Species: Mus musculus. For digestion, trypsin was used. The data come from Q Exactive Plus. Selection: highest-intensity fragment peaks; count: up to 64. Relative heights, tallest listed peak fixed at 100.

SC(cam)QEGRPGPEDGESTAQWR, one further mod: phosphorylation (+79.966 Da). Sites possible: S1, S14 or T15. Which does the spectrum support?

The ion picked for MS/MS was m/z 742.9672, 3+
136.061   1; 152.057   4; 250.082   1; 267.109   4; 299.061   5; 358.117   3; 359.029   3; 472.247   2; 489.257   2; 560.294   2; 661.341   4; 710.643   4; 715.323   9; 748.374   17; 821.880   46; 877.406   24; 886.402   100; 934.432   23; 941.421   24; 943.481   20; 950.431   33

ion(s): y15++ at 821.880, y16++ at 886.402 and y17++ at 950.431 | fits: S1 | does not fit: S14. A modification at S1 accounts for y15++ at 821.880, y16++ at 886.402 and y17++ at 950.431, whereas one at T15 does not. The modification resides on S1; written in full, S(ph)C(cam)QEGRPGPEDGESTAQWR.

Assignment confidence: 99%
Peak annotations: 358.117 b3-H3PO4; 489.257 y3; 560.294 y4; 661.341 y5; 715.323 y13++; 748.374 y6; 821.880 y15++; 877.406 y7; 886.402 y16++; 934.432 y8; 941.421 y17-H2O++; 950.431 y17++